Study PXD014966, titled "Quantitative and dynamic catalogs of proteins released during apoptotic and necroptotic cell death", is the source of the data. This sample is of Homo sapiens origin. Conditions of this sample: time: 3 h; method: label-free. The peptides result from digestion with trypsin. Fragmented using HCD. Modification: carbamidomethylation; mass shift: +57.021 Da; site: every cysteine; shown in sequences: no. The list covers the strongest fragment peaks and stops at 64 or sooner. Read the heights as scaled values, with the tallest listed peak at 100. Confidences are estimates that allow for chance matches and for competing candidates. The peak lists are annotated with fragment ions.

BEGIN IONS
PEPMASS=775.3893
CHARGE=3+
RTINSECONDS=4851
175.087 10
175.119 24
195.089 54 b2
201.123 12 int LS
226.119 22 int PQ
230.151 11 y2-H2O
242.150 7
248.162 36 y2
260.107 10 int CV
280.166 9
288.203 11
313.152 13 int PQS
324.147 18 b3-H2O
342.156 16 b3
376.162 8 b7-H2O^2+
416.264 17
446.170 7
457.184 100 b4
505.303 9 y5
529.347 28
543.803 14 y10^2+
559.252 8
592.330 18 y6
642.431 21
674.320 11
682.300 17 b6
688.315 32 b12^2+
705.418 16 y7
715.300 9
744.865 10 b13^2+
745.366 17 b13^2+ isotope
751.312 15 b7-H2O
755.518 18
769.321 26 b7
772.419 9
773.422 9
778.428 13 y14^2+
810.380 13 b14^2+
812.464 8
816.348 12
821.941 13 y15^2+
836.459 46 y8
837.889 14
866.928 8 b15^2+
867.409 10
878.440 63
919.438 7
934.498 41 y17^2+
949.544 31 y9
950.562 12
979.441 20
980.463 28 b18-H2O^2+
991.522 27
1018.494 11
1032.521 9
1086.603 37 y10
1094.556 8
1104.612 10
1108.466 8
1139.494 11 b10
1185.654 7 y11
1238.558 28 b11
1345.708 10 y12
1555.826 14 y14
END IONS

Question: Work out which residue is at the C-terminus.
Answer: Lysine, written K.

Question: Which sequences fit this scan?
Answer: HGFDPQSPLCVHIMLSGTVTK
ID confidence: 99%

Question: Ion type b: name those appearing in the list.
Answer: b2, b3, b4, b6, b7, b10, b11, b12, b13, b14 and b15.

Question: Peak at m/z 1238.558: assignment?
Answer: The ion at m/z 1238.558 is b11, corresponding to the first 11 residues (HGFDPQSPLCV), charge 1+.